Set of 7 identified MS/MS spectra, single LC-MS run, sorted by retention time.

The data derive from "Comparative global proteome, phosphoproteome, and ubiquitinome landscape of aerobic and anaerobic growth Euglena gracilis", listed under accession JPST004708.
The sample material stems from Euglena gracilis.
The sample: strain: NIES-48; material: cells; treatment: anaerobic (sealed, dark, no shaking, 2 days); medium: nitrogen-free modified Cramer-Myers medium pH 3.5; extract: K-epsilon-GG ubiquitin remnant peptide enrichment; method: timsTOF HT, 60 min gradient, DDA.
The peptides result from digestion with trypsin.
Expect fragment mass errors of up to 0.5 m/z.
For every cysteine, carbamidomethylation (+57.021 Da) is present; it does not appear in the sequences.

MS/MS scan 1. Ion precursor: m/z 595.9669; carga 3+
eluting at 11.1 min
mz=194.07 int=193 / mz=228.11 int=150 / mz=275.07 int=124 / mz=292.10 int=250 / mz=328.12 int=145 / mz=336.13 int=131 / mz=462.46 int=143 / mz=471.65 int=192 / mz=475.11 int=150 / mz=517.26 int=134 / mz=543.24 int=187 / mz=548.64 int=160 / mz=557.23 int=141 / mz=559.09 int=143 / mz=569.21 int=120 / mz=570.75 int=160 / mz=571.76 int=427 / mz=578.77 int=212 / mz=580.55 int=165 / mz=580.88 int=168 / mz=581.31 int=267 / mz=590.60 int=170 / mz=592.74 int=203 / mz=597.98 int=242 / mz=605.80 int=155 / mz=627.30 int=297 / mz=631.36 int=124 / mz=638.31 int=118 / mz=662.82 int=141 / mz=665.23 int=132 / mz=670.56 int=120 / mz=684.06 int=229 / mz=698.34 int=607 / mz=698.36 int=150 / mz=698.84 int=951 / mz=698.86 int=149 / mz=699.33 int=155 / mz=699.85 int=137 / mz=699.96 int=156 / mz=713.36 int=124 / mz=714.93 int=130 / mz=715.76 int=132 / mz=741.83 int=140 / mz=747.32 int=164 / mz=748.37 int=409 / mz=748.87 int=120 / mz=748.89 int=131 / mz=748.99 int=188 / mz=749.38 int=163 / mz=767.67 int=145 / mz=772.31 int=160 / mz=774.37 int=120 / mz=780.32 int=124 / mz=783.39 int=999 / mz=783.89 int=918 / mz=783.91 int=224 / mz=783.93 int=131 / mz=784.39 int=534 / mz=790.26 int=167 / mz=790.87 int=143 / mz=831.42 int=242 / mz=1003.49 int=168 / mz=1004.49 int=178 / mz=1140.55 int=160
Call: GYAVAALHGDK(gg)SQQAR, probability 90%
PTMs: a diglycine remnant of ubiquitin on K11 | Precursor mass error: -7.2 ppm | Protein: RNA helicase (DDX3A, A0AA51UAP6)
Matched peaks: y2-H2O at 228.11, b3 at 292.10, y9++ at 570.75, y10++ at 627.30, y11++ at 662.82, y12++ at 698.84, y13++ at 748.37, y14++ at 783.89, y6 at 831.42, y8 at 1003.49, y9 at 1140.55

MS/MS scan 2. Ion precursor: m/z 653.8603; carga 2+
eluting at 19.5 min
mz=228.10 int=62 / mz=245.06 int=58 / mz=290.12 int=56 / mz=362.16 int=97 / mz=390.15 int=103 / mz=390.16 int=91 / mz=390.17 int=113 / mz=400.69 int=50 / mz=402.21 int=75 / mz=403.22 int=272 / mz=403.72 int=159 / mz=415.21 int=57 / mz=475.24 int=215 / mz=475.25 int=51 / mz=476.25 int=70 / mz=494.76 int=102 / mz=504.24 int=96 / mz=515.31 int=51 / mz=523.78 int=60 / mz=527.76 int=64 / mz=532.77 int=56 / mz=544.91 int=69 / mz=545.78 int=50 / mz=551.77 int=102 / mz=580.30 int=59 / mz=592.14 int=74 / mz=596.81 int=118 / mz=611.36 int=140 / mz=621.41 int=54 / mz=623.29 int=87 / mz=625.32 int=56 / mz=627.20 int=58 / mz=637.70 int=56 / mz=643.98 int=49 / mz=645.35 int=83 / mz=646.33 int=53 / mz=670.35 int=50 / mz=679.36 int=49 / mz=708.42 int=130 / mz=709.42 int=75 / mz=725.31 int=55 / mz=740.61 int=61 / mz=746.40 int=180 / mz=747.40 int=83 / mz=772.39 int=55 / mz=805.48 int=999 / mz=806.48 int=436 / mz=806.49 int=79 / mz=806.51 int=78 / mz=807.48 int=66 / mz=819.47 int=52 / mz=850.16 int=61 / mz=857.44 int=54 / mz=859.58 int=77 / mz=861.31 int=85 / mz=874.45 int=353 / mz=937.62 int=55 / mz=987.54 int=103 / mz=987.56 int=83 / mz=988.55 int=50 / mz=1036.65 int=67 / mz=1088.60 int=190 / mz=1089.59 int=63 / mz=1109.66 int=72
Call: FATIQTK(gg)IDR, probability 99%
PTMs: a diglycine remnant of ubiquitin on K7 | Precursor mass error: +1.5 ppm | Protein: Elongation factor 1-alpha (TEF, P14963)
Matched peaks: y2 at 290.12, y3 at 403.22, b4-H2O at 415.21, y7++ at 494.76, y8++ at 544.91, y9++ at 580.30, y5 at 746.40, y5 M+1 at 747.40, y6-NH3 at 857.44, y6 at 874.45, y7 at 987.54, y8 at 1088.60, y8 M+1 at 1089.59

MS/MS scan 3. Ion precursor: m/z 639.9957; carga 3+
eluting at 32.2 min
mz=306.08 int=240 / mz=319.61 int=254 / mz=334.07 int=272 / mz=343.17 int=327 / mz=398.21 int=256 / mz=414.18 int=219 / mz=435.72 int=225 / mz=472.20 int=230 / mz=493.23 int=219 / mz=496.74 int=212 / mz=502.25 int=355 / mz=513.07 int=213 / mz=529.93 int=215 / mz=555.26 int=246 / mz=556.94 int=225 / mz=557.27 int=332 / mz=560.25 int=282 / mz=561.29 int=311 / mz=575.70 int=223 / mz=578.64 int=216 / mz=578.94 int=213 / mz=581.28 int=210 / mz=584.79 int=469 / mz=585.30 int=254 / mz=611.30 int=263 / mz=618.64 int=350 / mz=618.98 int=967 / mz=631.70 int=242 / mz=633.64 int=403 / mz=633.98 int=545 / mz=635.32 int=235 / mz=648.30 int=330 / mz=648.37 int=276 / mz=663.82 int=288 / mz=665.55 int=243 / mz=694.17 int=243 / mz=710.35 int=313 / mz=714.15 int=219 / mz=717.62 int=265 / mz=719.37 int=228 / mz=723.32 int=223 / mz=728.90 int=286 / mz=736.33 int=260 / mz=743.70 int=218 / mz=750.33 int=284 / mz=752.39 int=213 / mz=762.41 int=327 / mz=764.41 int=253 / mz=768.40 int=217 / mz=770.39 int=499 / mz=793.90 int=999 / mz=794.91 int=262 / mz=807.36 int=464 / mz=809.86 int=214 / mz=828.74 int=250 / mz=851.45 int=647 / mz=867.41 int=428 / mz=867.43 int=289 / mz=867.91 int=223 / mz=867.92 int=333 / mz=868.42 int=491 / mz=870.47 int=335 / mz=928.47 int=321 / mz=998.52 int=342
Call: LAM(ox)SAM(ox)LGLEVQSHITGK, probability 90%
PTMs: oxidation on M3 and oxidation on M6 | Precursor mass error: -2.4 ppm | Protein: Chloroplast light-harvesting complex I protein (Lhca5, A8HPC6)
Matched peaks: b5-H2O at 472.20, y5 at 555.26, y11++ at 584.79, p-H2O+++ at 633.98, b7 or y14++ at 750.33, y7-H2O at 752.39, y7 at 770.39, y15++ at 793.90, b8 or b15++ at 807.36, y16++ at 867.41, y9 at 998.52

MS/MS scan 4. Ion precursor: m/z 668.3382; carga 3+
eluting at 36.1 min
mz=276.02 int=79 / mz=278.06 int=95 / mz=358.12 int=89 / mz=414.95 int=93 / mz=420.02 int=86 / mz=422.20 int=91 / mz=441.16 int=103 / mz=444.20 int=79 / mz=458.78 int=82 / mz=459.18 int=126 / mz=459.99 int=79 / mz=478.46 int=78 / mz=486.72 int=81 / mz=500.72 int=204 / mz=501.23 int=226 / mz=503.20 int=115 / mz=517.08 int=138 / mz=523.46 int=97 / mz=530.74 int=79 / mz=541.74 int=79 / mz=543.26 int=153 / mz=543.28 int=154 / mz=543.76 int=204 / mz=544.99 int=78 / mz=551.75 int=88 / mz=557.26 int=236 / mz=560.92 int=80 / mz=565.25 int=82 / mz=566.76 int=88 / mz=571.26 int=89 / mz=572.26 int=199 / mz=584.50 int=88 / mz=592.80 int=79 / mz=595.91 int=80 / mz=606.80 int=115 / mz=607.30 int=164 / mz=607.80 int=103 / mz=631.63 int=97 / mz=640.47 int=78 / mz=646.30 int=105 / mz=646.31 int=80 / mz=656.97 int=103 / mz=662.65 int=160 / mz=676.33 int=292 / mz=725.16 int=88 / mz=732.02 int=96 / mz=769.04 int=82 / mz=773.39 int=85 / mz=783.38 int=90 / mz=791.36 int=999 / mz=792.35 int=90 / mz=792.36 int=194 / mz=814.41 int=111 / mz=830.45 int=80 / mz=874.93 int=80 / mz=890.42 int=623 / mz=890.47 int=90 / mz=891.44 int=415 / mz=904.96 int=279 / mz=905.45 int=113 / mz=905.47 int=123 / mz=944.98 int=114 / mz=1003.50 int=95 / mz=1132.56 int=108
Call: GHYTIGK(gg)EIVDLCLDR, probability 99%
PTMs: a diglycine remnant of ubiquitin on K7 | Precursor mass error: -0.7 ppm
Matched peaks: b3 at 358.12, b4-H2O at 441.16, b4 at 459.18, b8++ at 501.23, b9++ at 557.26, y9++ at 566.76, b5 at 572.26, b10++ at 607.30, p-H2O+++ at 662.65, y5 at 676.33, y6-H2O or y12++ at 773.39, y6 at 791.36, y6 M+1 at 792.35, y7 at 890.42, y14++ at 904.96, y8 at 1003.50, y9 at 1132.56

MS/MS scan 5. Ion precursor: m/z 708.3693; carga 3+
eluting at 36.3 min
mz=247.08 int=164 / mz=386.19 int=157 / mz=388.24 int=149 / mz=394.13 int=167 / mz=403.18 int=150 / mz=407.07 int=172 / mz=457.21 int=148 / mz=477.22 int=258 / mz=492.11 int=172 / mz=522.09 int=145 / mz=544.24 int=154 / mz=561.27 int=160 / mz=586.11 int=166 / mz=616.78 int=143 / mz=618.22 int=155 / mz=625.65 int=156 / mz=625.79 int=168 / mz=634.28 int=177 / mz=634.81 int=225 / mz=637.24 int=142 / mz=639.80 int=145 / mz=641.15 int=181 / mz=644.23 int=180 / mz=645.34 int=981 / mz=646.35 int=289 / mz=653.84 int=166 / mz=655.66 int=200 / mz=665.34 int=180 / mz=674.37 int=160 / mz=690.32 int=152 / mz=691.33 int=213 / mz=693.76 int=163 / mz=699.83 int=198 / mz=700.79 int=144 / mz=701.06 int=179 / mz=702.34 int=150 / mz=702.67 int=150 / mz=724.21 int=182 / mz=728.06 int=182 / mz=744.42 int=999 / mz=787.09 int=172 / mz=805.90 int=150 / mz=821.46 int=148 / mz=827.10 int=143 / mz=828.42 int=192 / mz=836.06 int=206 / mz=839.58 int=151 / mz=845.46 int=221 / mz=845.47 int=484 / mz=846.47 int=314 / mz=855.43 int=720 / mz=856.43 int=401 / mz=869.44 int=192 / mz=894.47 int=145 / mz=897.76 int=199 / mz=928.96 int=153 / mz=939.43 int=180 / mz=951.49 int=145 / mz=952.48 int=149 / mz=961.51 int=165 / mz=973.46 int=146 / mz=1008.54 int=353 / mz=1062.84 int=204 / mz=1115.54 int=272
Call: VSAEHALFPYYTVDK(gg)IR, probability 90%
PTMs: a diglycine remnant of ubiquitin on K15 | Precursor mass error: +0.6 ppm | Protein: Beta-1,3-glucan phosphorylase (P1, A0A8D4WWT7)
Matched peaks: b9++ at 477.22, y9++ at 634.81, b11++ at 639.80, y4 at 645.34, y4 M+1 at 646.35, b12++ or b7-H2O at 690.32, p-H2O+++ at 702.67, y5 at 744.42, y6-NH3 at 828.42, y6 at 845.47, y6 M+1 at 846.47, b8 at 855.43, b8 M+1 at 856.43, y13++ at 869.44, b9 at 952.48, y7 at 1008.54, b10 at 1115.54

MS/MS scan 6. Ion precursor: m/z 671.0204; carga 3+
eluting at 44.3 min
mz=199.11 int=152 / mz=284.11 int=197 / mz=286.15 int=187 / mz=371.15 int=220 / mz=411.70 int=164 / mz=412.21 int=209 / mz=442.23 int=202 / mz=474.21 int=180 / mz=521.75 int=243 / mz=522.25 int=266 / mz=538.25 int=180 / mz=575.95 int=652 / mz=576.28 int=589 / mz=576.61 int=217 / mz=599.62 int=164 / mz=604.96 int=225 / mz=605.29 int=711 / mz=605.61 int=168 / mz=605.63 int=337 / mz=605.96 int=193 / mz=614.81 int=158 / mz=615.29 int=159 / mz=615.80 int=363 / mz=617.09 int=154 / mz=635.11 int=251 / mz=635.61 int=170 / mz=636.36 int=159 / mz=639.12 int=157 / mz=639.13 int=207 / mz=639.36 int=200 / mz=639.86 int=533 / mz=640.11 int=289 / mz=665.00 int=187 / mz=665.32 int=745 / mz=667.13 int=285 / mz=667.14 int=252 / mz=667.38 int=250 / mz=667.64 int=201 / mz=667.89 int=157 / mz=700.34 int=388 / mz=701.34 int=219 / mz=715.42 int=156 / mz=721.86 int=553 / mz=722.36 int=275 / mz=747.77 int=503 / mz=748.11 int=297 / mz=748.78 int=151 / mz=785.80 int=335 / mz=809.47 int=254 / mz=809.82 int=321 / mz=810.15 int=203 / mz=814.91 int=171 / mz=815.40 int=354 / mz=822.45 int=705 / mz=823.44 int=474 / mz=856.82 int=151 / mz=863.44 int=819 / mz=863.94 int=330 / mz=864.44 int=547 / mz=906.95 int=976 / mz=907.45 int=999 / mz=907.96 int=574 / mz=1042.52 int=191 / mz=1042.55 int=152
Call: VVSPWITWGYPSHQVVR, probability 99%
PTMs: none | Precursor mass error: -4.1 ppm | Protein: 60S large subunit ribosomal protein uL30 (A0A7L5NWJ9)
Matched peaks: b2 at 199.11, b3 at 286.15, y7++ at 411.70, y9++ at 522.25, y14+++ at 576.28, y15+++ at 605.29, y10++ at 615.29, y12++ at 721.86, y13++ at 815.40, y7 at 822.45, y7 M+1 at 823.44, y14++ at 863.44, y15++ at 907.45, y9 at 1042.52

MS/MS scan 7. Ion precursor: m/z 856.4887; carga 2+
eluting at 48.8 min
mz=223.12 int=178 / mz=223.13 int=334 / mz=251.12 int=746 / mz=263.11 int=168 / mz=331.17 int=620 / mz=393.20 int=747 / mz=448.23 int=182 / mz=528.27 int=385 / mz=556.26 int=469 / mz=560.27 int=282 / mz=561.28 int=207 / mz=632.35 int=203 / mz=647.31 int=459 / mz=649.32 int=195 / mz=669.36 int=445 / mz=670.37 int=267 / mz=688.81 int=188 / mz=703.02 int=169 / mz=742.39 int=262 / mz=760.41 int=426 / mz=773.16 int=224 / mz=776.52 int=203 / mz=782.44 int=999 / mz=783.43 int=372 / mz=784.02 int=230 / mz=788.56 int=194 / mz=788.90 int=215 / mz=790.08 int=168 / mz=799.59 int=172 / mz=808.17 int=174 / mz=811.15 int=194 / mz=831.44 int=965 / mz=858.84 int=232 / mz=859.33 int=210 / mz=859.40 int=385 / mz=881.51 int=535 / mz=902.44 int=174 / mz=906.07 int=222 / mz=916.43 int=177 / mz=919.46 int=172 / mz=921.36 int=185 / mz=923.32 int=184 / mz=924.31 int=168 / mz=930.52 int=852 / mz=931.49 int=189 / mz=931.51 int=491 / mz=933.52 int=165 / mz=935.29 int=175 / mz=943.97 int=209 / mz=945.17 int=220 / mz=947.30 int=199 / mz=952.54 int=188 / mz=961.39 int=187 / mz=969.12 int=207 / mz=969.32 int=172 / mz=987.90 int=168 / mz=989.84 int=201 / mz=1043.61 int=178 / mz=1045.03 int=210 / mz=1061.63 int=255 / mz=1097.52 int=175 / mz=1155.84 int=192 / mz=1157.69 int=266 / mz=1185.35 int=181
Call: HIAAYLLVALSGATPSK, probability 99%
PTMs: none | Precursor mass error: -2.3 ppm | Protein: 60S large subunit ribosomal protein P2 (A0A7L5NVS3)
Matched peaks: a2 at 223.13, b2 at 251.12, y3 at 331.17, b4 at 393.20, a5 at 528.27, b5 at 556.26, y6 at 560.27, y7 at 647.31, b6 at 669.36, y8-H2O at 742.39, y8 at 760.41, b7 at 782.44, b7 M+1 at 783.43, y9 at 831.44, b8 at 881.51, y10 at 930.52, y10 M+1 at 931.49, b9 at 952.54, y11 at 1043.61